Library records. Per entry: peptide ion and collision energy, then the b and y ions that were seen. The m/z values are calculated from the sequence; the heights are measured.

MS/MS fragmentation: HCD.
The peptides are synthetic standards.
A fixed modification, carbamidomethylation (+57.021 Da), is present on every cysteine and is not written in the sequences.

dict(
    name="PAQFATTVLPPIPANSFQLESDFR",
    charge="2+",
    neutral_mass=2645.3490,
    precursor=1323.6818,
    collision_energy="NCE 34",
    moz=[169.097, 175.119, 297.156, 322.187, 444.224, 515.261, 616.309, 717.357, 1410.665, 1620.802, 1717.854],
    intensity=[20, 18, 100, 46, 35, 31, 14, 15, 27, 22, 91],
    ion=["b2", "y1", "b3", "y2", "b4", "b5", "b6", "b7", "y12", "y14", "y15"]
)

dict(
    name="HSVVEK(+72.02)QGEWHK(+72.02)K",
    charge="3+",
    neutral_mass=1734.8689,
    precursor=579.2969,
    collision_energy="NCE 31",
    moz=[147.113, 225.098, 242.648, 324.167, 335.687, 347.229, 376.701, 423.235, 428.719, 484.288, 552.278, 592.807, 657.328, 670.367, 752.394, 756.396, 799.410, 799.912, 856.431, 937.474, 984.490, 1412.717],
    intensity=[82, 82, 2, 64, 4, 100, 51, 70, 5, 62, 96, 17, 10, 29, 54, 43, 24, 42, 95, 10, 30, 6],
    ion=["y1", "b2", "y3(2+)", "b3", "y4(2+)", "y2", "b6(2+)", "b4", "y6(2+)", "y3", "b5", "y8(2+)", "y9(2+)", "y4", "b6", "y11(2+)", "y5", "y12(2+)", "y6", "b8", "y7", "y10"]
)

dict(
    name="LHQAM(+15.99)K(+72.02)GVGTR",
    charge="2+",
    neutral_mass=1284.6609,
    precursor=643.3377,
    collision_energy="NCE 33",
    moz=[251.150, 333.188, 689.394, 836.429, 907.467],
    intensity=[100, 8, 18, 10, 28],
    ion=["b2", "y3", "y6", "y7", "y8"]
)

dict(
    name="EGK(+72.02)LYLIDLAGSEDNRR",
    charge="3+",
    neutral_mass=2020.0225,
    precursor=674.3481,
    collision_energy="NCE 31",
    moz=[175.119, 187.071, 223.135, 280.649, 332.171, 345.170, 387.187, 388.686, 388.713, 417.197, 445.255, 445.263, 502.769, 509.257, 560.290, 566.771, 623.313, 663.335, 679.855, 761.386, 776.419, 817.928, 833.386, 889.503, 917.987, 946.497, 1017.507, 1132.534, 1245.618, 1358.702],
    intensity=[13, 1, 1, 1, 2, 2, 39, 1, 1, 4, 9, 9, 1, 36, 4, 28, 29, 2, 61, 100, 1, 77, 7, 1, 4, 5, 2, 1, 1, 1],
    ion=["y1", "b2", "y3(2+)", "y4(2+)", "b5(2+)", "y5(2+)", "b3", "y6(2+)", "b6(2+)", "y7(2+)", "b7(2+)", "y3", "b8(2+)", "y9(2+)", "y4", "y10(2+)", "y11(2+)", "b5", "y12(2+)", "y13(2+)", "b6", "y14(2+)", "y7", "b7", "y15(2+)", "y16(2+)", "y9", "y10", "y11", "y12"]
)

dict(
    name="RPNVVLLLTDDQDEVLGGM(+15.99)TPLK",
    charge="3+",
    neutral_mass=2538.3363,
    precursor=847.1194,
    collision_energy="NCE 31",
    moz=[147.113, 234.140, 254.161, 260.197, 331.681, 357.250, 360.191, 396.758, 416.733, 458.297, 467.272, 503.824, 561.338, 566.341, 588.302, 605.333, 662.354, 679.425, 719.376, 792.509, 804.915, 832.460, 905.593, 931.528, 1006.641, 1060.571, 1121.668, 1140.581, 1175.598, 1236.695, 1364.753, 1418.683, 1479.780, 1608.823, 1747.842],
    intensity=[37, 4, 14, 7, 3, 45, 13, 5, 8, 9, 13, 13, 2, 20, 7, 5, 28, 46, 95, 68, 22, 100, 48, 24, 18, 19, 12, 3, 15, 26, 13, 1, 1, 6, 2],
    ion=["y1", "b4(2+)", "b2", "y2", "y6(2+)", "y3", "y7(2+)", "b7(2+)", "y8(2+)", "y4", "b4", "b9(2+)", "b10(2+)", "b5", "y11(2+)", "y5", "y6", "b6", "y7", "b7", "b14(2+)", "y8", "b8", "y9", "b9", "y10", "b10", "b21(2+)", "y11", "b11", "b12", "y13", "b13", "b14", "y16"]
)

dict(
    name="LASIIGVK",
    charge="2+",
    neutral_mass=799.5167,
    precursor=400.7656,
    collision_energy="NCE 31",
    moz=[147.113, 185.128, 208.647, 246.181, 272.160, 303.203, 308.705, 385.245, 416.287, 529.371, 555.350, 616.403, 654.419, 687.440],
    intensity=[67, 40, 1, 5, 9, 18, 1, 1, 19, 6, 1, 100, 1, 53],
    ion=["y1", "b2", "y4(2+)", "y2", "b3", "y3", "y6(2+)", "b4", "y4", "y5", "b6", "y6", "b7", "y7"]
)

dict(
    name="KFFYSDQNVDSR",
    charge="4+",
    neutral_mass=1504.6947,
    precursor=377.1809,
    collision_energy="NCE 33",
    moz=[175.119, 262.151, 337.171, 377.178],
    intensity=[100, 42, 69, 26],
    ion=["y1", "y2", "b5(2+)", "y3"]
)

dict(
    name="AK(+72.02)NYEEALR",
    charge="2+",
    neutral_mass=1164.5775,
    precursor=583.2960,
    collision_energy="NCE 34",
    moz=[175.119, 272.160, 288.203, 359.240, 386.203, 488.283, 496.240, 547.777, 549.267, 617.325, 780.389, 894.432, 1094.548],
    intensity=[18, 23, 3, 9, 8, 14, 1, 3, 1, 19, 32, 100, 1],
    ion=["y1", "b2", "y2", "y3", "b3", "y4", "b8(2+)", "y8(2+)", "b4", "y5", "y6", "y7", "y8"]
)

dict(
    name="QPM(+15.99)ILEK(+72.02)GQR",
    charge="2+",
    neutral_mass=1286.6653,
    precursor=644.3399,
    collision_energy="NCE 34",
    moz=[175.119, 226.119, 303.178, 345.182, 360.199, 401.725, 458.267, 560.315, 580.311, 689.358, 802.442, 915.526, 1062.561],
    intensity=[18, 2, 4, 1, 29, 1, 2, 43, 7, 83, 100, 39, 15],
    ion=["y1", "b2", "y2", "y5(2+)", "y3", "y6(2+)", "y7(2+)", "y4", "y9(2+)", "y5", "y6", "y7", "y8"]
)

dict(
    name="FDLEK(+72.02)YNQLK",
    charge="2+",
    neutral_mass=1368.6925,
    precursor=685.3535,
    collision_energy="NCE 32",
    moz=[147.113, 260.197, 263.103, 353.176, 376.187, 388.255, 433.243, 497.764, 502.298, 505.229, 554.306, 612.301, 665.362, 705.345, 865.478, 868.409, 982.452, 994.520, 1107.604, 1110.510, 1222.631, 1223.594],
    intensity=[49, 20, 100, 1, 17, 17, 5, 2, 37, 11, 12, 4, 73, 10, 82, 5, 2, 65, 33, 3, 16, 1],
    ion=["y1", "y2", "b2", "b5(2+)", "b3", "y3", "y6(2+)", "y7(2+)", "y4", "b4", "y8(2+)", "b9(2+)", "y5", "b5", "y6", "b6", "b7", "y7", "y8", "b8", "y9", "b9"]
)

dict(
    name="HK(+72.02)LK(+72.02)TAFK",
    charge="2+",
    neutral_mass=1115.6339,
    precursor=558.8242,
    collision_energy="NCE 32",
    moz=[147.113, 294.181, 326.195, 338.182, 365.218, 376.719, 451.266, 466.266, 490.295, 651.382, 666.382, 752.430, 779.466, 823.467, 970.536, 979.582],
    intensity=[100, 36, 4, 77, 18, 15, 12, 23, 6, 6, 22, 8, 80, 30, 14, 55],
    ion=["y1", "y2", "b4(2+)", "b2", "y3", "b5(2+)", "b3", "y4", "y7(2+)", "b4", "y5", "b5", "y6", "b6", "b7", "y7"]
)